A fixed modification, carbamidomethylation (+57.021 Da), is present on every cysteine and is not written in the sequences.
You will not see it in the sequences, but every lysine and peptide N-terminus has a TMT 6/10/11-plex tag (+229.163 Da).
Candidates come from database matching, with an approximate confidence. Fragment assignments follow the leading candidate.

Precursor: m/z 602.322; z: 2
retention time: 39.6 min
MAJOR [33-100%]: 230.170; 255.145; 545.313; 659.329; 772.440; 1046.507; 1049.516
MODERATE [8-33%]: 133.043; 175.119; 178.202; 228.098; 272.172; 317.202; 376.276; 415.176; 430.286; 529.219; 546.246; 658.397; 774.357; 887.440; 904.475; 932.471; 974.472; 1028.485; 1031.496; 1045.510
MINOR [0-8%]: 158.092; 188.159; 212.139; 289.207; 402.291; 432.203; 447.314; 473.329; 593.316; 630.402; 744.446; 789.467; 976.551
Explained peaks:
y1 +R: 175.119
y2 +P: 272.172
y3 +C: 432.203
y4 +N: 546.246
y5 +I: 659.329
y6 +D: 774.357
y7 +L: 887.440
b1 +S: 317.202
b2 +L: 430.286
b3 +D: 545.313
b4 +I: 658.397
b5 +N: 772.440
b6 +C: 932.471
y1-NH3: 158.092
y2-NH3: 255.145
y3-NH3: 415.176
y4-NH3: 529.219
a1: 289.207
a2: 402.291
a4: 630.402
a5: 744.446
a6: 904.475
parent-H2O^2: 593.316
imm(C(cam)): 133.043
cleaved tag: 230.170
Candidate peptides: {"SLDINCPR": 0.99}
PTMs: only the fixed ones
Chemical formula: C47[13C]4H87N14[15N]O16S
Share of listed intensity explained: 67%
Bond coverage: 7 of 7
Protein match: Cytochrome P450 2E1 (Cyp2e1, Q05421)
Position in protein: 256-263
Taxon: Mus musculus
Order not shown by the fragments: none

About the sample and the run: The sample analysed here came from Mus musculus. Recorded for this sample: run type: fraction series; material: liver; genotype: Hlcs floxed; time: 24 h fasted; tmt mix: eGFP-injected control and iCre-injected Hlcs liver knockout; fraction: 16. The digesting enzyme was trypsin. MS/MS on Orbitrap Fusion Lumos, fragmentation by HCD.